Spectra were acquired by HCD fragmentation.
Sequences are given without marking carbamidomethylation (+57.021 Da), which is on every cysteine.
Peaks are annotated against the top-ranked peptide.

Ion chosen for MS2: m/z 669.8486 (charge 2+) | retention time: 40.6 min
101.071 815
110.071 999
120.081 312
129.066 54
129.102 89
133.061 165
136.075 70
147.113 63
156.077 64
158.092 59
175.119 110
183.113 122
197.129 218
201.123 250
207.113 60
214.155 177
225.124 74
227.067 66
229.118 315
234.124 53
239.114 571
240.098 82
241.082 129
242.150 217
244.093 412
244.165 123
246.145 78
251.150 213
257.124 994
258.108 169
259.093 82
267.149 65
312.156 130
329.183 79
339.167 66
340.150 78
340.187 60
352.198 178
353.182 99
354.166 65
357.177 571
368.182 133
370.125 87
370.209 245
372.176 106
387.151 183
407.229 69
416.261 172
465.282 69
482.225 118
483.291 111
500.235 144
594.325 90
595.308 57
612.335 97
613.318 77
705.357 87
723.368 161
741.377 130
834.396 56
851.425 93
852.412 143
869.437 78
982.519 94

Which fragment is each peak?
{"y2 +HT": 257.124, "y3 +L": 370.209, "y4 +L": 483.291, "y5 +E": 612.335, "y6 +E": 741.377, "y7 +Q": 869.437, "y8 +L": 982.519, "b2 +ID": 229.118, "b3 +Q": 357.177, "y2-18": 239.114, "y3-18": 352.198, "y4-18": 465.282, "y5-18": 594.325, "y6-18": 723.368, "y7-18": 851.425, "y7-17": 852.412, "b3-18": 339.167, "b3-17": 340.150, "a2": 201.123, "a3": 329.183, "int QL-28": 214.155, "int QE-18": 240.098, "int EE-18": 241.082, "int QL": 242.150, "int DQ": 244.093, "int LH": 251.150, "int QE": 258.108, "int EE": 259.093, "int EEL-18": 354.166, "int EEL": 372.176, "int QEE": 387.151, "int LQEE": 500.235, "Q immonium": 101.071, "H immonium": 110.071}

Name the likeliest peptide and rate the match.
IDQLQEELLHT
Conf.: confident, 99%